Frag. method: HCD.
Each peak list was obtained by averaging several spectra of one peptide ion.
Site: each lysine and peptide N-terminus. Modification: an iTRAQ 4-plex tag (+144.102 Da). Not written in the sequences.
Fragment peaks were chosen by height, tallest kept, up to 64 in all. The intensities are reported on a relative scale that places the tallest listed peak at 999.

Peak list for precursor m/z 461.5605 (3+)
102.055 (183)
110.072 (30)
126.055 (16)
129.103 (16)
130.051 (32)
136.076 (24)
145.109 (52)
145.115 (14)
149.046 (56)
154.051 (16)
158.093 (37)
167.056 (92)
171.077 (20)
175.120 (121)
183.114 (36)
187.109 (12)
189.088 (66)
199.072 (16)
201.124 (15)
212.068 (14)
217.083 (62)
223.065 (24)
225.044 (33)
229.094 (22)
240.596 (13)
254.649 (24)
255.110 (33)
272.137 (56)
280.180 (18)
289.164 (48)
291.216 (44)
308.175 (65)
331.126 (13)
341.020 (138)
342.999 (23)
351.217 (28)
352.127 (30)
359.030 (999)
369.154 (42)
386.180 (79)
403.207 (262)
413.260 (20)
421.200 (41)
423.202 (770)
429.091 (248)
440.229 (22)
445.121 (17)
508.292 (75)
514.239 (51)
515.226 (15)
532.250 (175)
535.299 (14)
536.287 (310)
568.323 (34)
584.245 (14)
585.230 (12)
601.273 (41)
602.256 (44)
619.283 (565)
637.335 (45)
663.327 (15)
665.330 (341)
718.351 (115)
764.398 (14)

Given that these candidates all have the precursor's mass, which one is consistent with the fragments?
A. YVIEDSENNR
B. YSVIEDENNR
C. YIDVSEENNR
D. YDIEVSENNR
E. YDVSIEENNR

Candidate D: YDIEVSENNR. Count of matched b and y ions: 7 for A, 5 for B, 6 for C, 11 for D and 6 for E.

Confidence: secure, 99%
Ions assigned:
imm. E	102.06
imm. Y	136.08
whole tag	145.11
y1-NH3	158.09
y1	175.12
internal VS	187.11
internal SE-CO	189.09
internal SE-H2O	199.07
internal SE	217.08
internal NN	229.09
y2-NH3	272.14
a1	280.18
y2	289.16
b1	308.18
internal SEN	331.13
y3-NH3	386.18
y3	403.21
b2	423.20
a3	508.29
y4-H2O	514.24
y4-NH3	515.23
y4	532.25
b3	536.29
y5-H2O	601.27
y5-NH3	602.26
y5	619.28
a4	637.34
b4	665.33
y6	718.35
b5	764.40